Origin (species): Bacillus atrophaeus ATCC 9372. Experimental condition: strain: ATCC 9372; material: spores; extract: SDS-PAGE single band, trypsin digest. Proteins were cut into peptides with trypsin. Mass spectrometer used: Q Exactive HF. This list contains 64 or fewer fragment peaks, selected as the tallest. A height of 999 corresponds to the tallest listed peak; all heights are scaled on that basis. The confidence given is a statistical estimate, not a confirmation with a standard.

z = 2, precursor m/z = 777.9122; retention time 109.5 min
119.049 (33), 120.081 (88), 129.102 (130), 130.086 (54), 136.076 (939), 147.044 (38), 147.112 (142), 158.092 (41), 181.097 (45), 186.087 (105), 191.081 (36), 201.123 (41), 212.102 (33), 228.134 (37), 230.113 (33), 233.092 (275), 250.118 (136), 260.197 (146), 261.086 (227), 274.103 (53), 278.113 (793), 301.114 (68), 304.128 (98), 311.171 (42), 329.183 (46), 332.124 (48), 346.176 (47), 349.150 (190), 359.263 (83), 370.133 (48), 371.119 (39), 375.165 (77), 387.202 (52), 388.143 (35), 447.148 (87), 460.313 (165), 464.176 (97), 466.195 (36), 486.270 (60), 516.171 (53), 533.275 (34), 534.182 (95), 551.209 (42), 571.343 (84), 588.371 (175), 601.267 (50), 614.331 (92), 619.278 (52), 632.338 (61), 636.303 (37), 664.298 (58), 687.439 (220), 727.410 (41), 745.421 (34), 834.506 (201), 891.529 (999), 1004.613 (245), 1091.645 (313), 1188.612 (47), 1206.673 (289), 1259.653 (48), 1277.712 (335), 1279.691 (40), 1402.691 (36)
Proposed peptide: YNADSLGFVQTVLK [0.99]
Chemical formula: C71H111N17O22
Calculated mass: 1553.8090 Da
Bond coverage: 12 of 13
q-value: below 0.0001
Protein match: Inner spore coat protein (BATR1942_18400, A0ABM5M311)
Organism: Bacillus atrophaeus
Observed mass: 1553.810 Da
Order not shown by the fragments: Y1-N2
Explained peaks:
y8	891.529
immonium Y	136.076
b2	278.113
y12	1277.712
y10	1091.645
y11	1206.673
y9	1004.613
b2-17	261.086
y6	687.439
y7	834.506
b3	349.150
y5	588.371
y4	460.313
y2	260.197
y1	147.112
a2	250.118
y1-18	129.102
int. NA	186.087
b4	464.176
b5-17	534.182
immonium F	120.081
b4-17	447.148
y5-17	571.343
y3	359.263
int. NAD	301.114
b6	664.298
y1-17	130.086
int. ADS	274.103
b3-17	332.124
int. VQT	329.183
int. VQT-18	311.171
b5	551.209
int. SL	201.123
int. NA-28	158.092
int. VQ	228.134
int. NADS	388.143
int. QT-18	212.102
int. QT	230.113